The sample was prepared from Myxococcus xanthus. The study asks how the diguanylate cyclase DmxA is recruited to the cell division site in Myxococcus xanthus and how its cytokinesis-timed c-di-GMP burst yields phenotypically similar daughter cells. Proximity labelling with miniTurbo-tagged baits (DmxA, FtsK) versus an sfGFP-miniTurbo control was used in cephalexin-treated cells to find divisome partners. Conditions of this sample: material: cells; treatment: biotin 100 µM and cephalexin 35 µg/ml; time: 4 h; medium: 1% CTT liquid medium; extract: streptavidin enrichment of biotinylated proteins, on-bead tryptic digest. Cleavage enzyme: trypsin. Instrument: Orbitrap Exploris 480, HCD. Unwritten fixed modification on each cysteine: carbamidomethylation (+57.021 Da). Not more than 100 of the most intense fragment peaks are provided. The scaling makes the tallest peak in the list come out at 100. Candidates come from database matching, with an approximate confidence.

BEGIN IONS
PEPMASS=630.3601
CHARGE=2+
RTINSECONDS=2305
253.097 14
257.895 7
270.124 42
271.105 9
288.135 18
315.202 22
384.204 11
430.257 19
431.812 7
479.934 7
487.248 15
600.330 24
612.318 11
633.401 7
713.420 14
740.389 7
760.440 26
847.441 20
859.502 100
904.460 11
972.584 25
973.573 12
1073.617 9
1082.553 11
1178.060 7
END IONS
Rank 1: WTLPEVLVFR
How sure: 90%
Mods: none
Calculated mass: 1258.7074 Da
Error: -1.4 ppm
Assigned peaks: y7+ (859.502), b2-H2O+ (270.124), y8+ (972.584), y7++ (430.257), b2+ (288.135), y9+ (1073.617), y5+ (633.401)
Probably mixed in: HVFIDPAFVRPAEVDLLIGDPAK, charge 4, m/z 630.60; its peaks: y3+ (315.202), b3+ (384.204), y5+ (487.248), y6+ (600.330), y7+ (713.420)